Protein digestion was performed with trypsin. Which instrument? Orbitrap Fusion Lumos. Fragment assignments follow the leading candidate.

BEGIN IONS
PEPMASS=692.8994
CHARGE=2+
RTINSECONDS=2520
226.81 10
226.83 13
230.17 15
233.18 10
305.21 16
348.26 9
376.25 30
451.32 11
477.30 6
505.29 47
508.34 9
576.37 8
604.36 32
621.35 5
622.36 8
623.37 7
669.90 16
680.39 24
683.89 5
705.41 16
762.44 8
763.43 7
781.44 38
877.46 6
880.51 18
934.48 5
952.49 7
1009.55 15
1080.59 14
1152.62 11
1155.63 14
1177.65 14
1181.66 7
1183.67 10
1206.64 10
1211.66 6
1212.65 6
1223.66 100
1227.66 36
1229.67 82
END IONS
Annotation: 451.32 [y1 +K(+304.21)] | 508.34 [y2 +G] | 623.37 [y3 +S(+27.99)] | 680.39 [y4 +G] | 781.44 [y5 +T] | 880.51 [y6 +V] | 1009.55 [y7 +E] | 376.25 [b1 +(+304.21)-A] | 505.29 [b2 +E] | 604.36 [b3 +V] | 705.41 [b4 +T] | 762.44 [b5 +G] | 877.46 [b6 +S(+27.99)] | 934.48 [b7 +G] | 763.43 [y5-H2O] | 348.26 [a1] | 477.30 [a2] | 576.37 [a3] | 683.89 [precursor-H2O 2+] | 305.21 [tag ion]
Sequence: (+304.21)-AEVTGS(+27.99)GK(+304.21) 0.90
Mods: a TMTpro tag on the N-terminus, formylation on S6 and a TMTpro tag on K8; Elemental formula: C47[13C]14H103N11[15N]4O20; Calculated mass: 1383.7855 Da; Share of listed intensity explained: 45%; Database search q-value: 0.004; Stretches of unproven order: none